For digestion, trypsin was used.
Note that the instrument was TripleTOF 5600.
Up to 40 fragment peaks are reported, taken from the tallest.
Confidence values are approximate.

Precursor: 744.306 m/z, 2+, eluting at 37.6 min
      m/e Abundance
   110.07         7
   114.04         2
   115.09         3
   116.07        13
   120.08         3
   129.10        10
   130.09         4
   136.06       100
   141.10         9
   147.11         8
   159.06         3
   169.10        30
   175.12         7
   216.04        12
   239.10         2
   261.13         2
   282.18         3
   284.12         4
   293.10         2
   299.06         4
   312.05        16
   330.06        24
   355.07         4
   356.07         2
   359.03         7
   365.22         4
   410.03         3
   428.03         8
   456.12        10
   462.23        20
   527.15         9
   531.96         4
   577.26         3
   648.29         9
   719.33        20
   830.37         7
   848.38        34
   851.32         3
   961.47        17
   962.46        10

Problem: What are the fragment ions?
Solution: 175.12 is y1, 216.04 is a1, 282.18 is int PAI, 284.12 is int DPA, 456.12 is b3, 462.23 is y4, 527.15 is b4, 577.26 is y5, 648.29 is y6, 719.33 is y7, 830.37 is y8-H2O, 848.38 is y8

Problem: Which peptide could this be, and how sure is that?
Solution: Y[Phospho]DPAIEAADASER
Probability correct: 99%

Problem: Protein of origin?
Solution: Glycosyltransferase family 1 (NCTC5053_00925, A0A377ZV03), residues 31 to 43 (shared; other genes: 16).

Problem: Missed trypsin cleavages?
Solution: Zero missed sites.

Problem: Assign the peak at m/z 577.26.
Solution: m/z 577.26 = y5; the last 5 residues (DASER), charge 1+.